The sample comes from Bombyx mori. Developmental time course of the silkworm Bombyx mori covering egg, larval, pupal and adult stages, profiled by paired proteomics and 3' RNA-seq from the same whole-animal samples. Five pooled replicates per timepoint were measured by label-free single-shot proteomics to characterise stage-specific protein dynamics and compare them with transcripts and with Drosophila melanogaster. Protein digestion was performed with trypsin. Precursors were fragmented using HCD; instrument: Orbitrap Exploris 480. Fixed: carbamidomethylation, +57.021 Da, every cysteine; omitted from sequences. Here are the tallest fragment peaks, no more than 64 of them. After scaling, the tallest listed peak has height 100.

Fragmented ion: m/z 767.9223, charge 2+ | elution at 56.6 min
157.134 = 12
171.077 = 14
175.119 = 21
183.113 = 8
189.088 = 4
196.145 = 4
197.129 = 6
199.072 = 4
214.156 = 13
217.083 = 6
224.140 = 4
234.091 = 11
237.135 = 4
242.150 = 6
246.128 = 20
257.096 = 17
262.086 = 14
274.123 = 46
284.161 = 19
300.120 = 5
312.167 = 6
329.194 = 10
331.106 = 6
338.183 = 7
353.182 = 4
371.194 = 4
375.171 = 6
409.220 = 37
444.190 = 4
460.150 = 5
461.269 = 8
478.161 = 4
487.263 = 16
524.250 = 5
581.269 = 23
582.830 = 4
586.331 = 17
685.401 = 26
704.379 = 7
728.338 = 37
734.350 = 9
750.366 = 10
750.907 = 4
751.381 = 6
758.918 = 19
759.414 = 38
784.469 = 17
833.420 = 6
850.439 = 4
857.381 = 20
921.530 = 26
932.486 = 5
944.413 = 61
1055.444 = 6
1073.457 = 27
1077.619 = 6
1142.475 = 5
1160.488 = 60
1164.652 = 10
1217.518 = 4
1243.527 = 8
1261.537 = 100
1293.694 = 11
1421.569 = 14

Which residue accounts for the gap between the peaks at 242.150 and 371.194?
Difference 129.044, in line with glutamate (E) (residue mass 129.043).

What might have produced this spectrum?
QLESGVHVVVGTPGR
Posterior probability: 99%

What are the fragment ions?
y1+ at 175.119, a2+ at 214.156, b2-H2O+ at 224.140, b2+ at 242.150, y3-NH3+ at 312.167, y3+ at 329.194, b3-H2O+ at 353.182, b3+ at 371.194, y9++ at 461.269, y5+ at 487.263, y12++ at 582.830, y6+ at 586.331, y7+ at 685.401, b7-NH3+ at 734.350, b7+ at 751.381, parent-H2O++ at 758.918, parent-NH3++ at 759.414, y8+ at 784.469, b8-NH3+ at 833.420, b8+ at 850.439, y9+ at 921.530, b9-NH3+ at 932.486, y11+ at 1077.619, y12+ at 1164.652, y13+ at 1293.694

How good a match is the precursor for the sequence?
The mass error is +2.4 ppm, as the calculated m/z is 767.9204.

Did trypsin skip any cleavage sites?
Count: 0.

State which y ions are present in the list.
y1, y3, y5, y6, y7, y8, y9, y11, y12 and y13.

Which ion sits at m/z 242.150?
The peak at m/z 242.150 is assigned to b2+, which represents the first 2 residues (QL), charge 1+.